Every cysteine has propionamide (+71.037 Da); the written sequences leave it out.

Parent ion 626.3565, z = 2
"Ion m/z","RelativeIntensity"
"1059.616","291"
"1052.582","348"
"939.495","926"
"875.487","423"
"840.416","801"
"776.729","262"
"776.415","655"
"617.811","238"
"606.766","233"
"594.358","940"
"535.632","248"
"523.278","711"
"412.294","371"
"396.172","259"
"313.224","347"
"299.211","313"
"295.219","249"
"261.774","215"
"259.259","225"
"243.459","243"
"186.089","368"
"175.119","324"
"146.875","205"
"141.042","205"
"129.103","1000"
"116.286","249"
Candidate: KAIVGM[+15.9949]LPHNR
Match probability: 99%
Could also be: none close
Modified residues: oxidation on M6
Calculated mass: 1250.6918 Da
Source protein: Large ribosomal subunit protein uL13 (rplM, A0A1M6GB11)
Protein positions: 104-114
Order not shown by the fragments: K1-A2, G5-L7, P8-N10
Peak identities: 175.119: y1, 523.278: y4, 840.416: y7, 939.495: y8, 1052.582: y9, 313.224: b3, 412.294: b4, 776.415: y7-CH4SO, 875.487: y8-CH4SO, 1059.616: y10-CH4SO, 295.219: b3-H2O, 594.358: prec-CH4SO^2

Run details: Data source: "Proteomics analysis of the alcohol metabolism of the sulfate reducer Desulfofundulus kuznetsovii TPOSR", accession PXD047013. Organism(s): Desulfofundulus sp. TPOSR. Conditions of this sample: strain: TPOSR (DSM 110707); genome: GCF_011393055.1; material: cells; treatment: lactate (20 mM) as electron donor; time: mid-exponential phase. For digestion, trypsin was used. Spectra from Orbitrap Exploris 480, fragmentation method HCD.